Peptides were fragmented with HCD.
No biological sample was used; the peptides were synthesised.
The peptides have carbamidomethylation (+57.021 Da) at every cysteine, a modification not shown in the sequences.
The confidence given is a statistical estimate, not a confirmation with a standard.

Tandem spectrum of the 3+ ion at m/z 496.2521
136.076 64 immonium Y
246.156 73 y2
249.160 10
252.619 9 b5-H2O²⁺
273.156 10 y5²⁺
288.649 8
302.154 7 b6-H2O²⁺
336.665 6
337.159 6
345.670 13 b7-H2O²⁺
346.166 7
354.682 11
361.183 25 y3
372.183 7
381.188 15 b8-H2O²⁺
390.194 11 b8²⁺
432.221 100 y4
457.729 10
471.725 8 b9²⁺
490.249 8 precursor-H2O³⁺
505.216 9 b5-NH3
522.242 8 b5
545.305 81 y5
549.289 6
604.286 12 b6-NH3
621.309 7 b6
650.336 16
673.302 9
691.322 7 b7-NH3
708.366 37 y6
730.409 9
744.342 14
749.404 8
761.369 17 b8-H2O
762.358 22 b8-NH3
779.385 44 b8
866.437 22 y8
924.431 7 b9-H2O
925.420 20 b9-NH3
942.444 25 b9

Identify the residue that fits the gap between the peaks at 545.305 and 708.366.
The interval measures 163.061 and matches tyrosine (Y), residue mass 163.063.

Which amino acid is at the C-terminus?
Arginine, i.e. R.

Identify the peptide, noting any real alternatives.
QGQHAVSAYLADAR
Conf.: secure, 99%